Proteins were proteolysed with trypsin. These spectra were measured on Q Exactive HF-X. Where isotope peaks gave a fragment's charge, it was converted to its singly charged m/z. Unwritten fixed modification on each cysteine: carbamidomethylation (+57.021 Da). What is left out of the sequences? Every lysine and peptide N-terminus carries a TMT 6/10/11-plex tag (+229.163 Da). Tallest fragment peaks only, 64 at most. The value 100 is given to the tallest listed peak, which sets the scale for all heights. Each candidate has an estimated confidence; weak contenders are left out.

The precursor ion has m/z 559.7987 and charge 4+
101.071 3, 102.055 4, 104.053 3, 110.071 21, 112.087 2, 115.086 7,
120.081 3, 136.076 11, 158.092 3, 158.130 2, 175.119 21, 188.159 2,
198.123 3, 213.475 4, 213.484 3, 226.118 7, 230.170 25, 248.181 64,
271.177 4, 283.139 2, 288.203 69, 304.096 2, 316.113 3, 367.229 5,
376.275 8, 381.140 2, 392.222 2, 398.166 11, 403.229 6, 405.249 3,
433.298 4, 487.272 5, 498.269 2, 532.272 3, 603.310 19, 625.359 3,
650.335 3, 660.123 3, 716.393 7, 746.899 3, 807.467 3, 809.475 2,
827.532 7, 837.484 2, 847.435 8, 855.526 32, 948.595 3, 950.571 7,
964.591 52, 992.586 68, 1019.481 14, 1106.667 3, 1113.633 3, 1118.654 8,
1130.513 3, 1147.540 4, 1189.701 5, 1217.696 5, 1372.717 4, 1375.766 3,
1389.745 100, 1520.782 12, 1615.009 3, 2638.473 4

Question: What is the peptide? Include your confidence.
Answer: HMKHPQGDMIAEDIR [99%]

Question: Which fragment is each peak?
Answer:
mz,ion
1389.745,b8
288.203,y2
992.586,b4
964.591,a4
855.526,b3
230.170,whole tag
110.071,immonium H
175.119,y1
603.310,y5
1019.481,y9
1520.782,b9
398.166,int(PQGD)
847.435,y7
827.532,a3
716.393,y6
226.118,int(PQ)
403.229,y3
367.229,b1
1189.701,a6
1217.696,b6
1372.717,b8-NH3
1147.540,y10
102.055,immonium E
271.177,y2-NH3
650.335,b13³⁺
101.071,immonium Q
158.092,y1-NH3
104.053,immonium M
316.113,int(AED)
198.123,int(PQ-CO)
1130.513,y10-NH3
532.272,y4
112.087,immonium R-NH3
498.269,b2
283.139,int(PQG)
304.096,int(GDM)